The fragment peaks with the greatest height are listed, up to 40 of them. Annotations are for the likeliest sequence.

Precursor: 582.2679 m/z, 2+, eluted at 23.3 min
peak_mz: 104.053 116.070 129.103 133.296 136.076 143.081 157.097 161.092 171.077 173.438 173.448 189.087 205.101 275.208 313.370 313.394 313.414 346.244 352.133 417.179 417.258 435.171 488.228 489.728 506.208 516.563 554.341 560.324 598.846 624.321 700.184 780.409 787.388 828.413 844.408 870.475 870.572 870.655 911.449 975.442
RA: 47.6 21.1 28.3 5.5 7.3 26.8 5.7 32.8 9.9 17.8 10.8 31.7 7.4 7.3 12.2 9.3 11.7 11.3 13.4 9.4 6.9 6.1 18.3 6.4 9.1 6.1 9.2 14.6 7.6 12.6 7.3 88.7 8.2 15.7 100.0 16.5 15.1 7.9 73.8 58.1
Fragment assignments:
| m/z | ion |
|---|---|
| 104.053 | imm(M) |
| 129.103 | y(1)-18 |
| 136.076 | imm(Y) |
| 161.092 | a(2) |
| 171.077 | b(2)-18 |
| 189.087 | b(2) |
| 275.208 | y(2) |
| 346.244 | y(3) |
| 352.133 | internal MGY |
| 488.228 | y(8)^2 |
| 560.324 | y(5)-64 |
| 624.321 | y(5) |
| 780.409 | y(7)-64 |
| 787.388 | y(6) |
| 844.408 | y(7) |
| 911.449 | y(8)-64 |
| 975.442 | y(8) |
Proposed sequence: STMGYMM(+15.99)AKK
Probability: 0.60
Competing matches: STMGYM(+15.99)MAKK 0.40
The site of the modification is ambiguous.
Neutral mass: 1162.521 Da

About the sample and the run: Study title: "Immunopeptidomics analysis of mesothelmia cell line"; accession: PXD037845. The sample originates from Homo sapiens. Was there a digestion step? No, the peptides were measured without protease treatment. Mass spectrometer used: Orbitrap Fusion.